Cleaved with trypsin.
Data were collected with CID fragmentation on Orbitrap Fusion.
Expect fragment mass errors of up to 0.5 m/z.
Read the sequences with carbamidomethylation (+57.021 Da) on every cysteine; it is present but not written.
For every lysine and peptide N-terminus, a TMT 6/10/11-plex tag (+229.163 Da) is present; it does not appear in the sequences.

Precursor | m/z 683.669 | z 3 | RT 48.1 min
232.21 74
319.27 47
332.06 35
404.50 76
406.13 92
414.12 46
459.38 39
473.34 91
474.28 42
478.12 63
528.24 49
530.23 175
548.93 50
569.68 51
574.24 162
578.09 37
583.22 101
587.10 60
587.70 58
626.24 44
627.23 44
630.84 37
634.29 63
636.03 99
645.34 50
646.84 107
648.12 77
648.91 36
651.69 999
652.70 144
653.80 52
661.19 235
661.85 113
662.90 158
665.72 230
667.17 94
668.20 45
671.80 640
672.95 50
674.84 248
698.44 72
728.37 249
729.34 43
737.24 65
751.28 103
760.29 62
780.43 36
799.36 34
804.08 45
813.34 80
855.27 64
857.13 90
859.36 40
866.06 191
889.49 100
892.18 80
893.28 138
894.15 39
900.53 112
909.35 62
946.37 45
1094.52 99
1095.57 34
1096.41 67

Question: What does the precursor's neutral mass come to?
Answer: Result 2047.985 Da; calc: (m/z − 1.00728) × 3.

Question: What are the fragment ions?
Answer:
232.21  y2 +GR
406.13  y4 +SS
737.24  y7 +TTE
1096.41  y10 +TEE
661.19  y12^2 +PQ
760.29  y14^2 +PT
530.23  b4
728.37  b6 +PT
866.06  b15^2
909.35  b16^2 +S
751.28  y14-H2O^2
583.22  b10-H2O^2
813.34  b14-H2O^2
857.13  b15-H2O^2
900.53  b16-H2O^2
729.34  b6+i

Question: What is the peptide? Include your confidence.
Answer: SAAAPTPQTEETTESSGR
Certainty: 99%
Alternatives: none close

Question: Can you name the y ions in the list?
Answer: y2, y4, y7, y10, y12 and y14.

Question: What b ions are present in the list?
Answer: b4, b6, b15 and b16.

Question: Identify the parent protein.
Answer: Signal recognition particle subunit SRP19 (PAPYR_124, A0ABQ8UUX8), residues 128 to 145.